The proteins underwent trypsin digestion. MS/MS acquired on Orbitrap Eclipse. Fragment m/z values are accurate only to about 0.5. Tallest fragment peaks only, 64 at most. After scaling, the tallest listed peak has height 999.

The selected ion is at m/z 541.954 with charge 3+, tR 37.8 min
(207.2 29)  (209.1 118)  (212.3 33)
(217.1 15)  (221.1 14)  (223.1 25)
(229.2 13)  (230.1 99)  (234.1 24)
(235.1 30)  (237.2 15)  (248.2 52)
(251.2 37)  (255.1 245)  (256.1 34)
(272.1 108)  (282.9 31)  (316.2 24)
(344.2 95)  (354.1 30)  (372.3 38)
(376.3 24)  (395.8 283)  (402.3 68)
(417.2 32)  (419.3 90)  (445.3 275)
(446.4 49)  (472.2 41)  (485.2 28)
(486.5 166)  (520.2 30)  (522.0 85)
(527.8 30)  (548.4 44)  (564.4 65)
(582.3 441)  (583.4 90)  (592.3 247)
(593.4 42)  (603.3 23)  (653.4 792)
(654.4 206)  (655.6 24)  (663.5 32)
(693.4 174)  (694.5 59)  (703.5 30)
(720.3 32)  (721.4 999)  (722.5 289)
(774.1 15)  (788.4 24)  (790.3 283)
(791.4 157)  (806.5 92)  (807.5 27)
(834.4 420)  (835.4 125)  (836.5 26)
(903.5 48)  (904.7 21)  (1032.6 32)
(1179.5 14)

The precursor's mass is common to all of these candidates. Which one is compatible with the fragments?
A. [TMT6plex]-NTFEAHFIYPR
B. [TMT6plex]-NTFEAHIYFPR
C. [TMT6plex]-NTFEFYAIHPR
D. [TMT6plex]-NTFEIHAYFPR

Choose D, [TMT6plex]-NTFEIHAYFPR. The number of matched b and y ions is 10 for A, 13 for B, 10 for C and 17 for D.

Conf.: high
Interpreted peaks: y(2)-NH3 255.1; y(2) 272.1; a(1) 316.2; b(1) 344.2; y(6)^2 395.8; a(2) 417.2; y(3) 419.3; b(2) 445.3; b(2) isotope 446.4; b(6)^2 486.5; b(7)^2 522.0; y(4) 582.3; y(4) isotope 583.4; b(3) 592.3; b(3) isotope 593.4; b(8)^2 603.3; y(5) 653.4; y(5) isotope 654.4; a(4) 693.4; b(4) 721.4; b(4) isotope 722.5; y(6) 790.3; y(6) isotope 791.4; b(5) 834.4; b(5) isotope 835.4; y(7) 903.5; y(7) isotope 904.7; y(8) 1032.6; y(9) 1179.5